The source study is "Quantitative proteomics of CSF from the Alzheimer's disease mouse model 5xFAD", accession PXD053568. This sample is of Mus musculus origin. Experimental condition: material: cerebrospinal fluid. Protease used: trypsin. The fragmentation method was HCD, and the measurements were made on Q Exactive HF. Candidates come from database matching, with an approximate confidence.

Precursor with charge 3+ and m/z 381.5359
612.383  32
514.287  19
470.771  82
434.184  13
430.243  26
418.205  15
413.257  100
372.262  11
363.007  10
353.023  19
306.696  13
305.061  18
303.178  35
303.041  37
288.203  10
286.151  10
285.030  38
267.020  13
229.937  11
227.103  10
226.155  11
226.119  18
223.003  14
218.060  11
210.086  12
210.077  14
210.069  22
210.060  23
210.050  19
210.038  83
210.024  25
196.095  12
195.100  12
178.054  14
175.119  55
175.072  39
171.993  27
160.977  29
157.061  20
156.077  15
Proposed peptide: DSDGRPQVIR (prob. 99%)
PTMs: none | Error: +1.6 ppm | Explained intensity: 35% | Backbone bonds with an ion: 6 of 9 | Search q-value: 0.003
Fragment ions: y1 = 175.119, y2 = 288.203, y5 = 612.383, y5^2 = 306.696, y7^2 = 413.257, y8^2 = 470.771, y9^2 = 514.287, a2 = 175.072